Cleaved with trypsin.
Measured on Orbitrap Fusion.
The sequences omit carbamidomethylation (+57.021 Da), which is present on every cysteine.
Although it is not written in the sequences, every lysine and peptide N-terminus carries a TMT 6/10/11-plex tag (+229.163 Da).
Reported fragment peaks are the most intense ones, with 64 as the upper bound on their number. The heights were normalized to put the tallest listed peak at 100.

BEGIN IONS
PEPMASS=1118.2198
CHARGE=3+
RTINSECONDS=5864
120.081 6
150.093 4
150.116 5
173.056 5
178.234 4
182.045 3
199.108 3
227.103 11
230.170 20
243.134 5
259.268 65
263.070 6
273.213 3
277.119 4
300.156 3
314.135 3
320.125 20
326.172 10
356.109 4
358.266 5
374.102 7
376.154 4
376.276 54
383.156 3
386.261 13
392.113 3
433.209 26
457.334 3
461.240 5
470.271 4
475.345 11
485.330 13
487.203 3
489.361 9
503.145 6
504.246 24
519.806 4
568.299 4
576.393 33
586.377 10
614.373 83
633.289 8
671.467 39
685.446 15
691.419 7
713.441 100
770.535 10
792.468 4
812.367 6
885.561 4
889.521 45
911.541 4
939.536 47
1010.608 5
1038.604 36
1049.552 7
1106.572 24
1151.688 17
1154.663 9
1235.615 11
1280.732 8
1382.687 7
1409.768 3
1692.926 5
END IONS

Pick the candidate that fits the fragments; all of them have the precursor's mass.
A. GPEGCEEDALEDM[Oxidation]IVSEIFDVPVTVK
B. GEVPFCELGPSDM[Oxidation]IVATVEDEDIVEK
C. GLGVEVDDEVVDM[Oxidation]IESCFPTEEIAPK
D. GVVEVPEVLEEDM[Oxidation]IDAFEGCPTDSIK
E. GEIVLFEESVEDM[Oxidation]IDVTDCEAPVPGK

Candidate D: GVVEVPEVLEEDM[Oxidation]IDAFEGCPTDSIK. How many b and y ions match? 3 for A, 1 for B, 1 for C, 19 for D and 1 for E.

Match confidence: confident, 99%
Fragment assignments: 120.081 is imm. F, 199.108 is internal PT, 227.103 is internal PE, 230.170 is tag ion, 243.134 is internal LE, 263.070 is internal DM[Oxidation], 277.119 is internal FE, 300.156 is internal IDA, 314.135 is internal PTD, 326.172 is internal EVP, 358.266 is a2, 374.102 is internal EDM[Oxidation]-H2O, 376.154 is internal DM[Oxidation]I, 376.276 is y1, 386.261 is b2, 392.113 is internal EDM[Oxidation], 457.334 is a3, 485.330 is b3, 487.203 is internal LEED, 489.361 is y2, 568.299 is internal PEVLE, 576.393 is y3, 586.377 is a4, 614.373 is b4, 685.446 is a5, 691.419 is y4, 713.441 is b5, 792.468 is y5, 889.521 is y6, 911.541 is a7, 939.536 is b7, 1010.608 is a8, 1038.604 is b8, 1049.552 is y7, 1106.572 is y8, 1151.688 is b9, 1235.615 is y9, 1280.732 is b10, 1382.687 is y10, 1409.768 is b11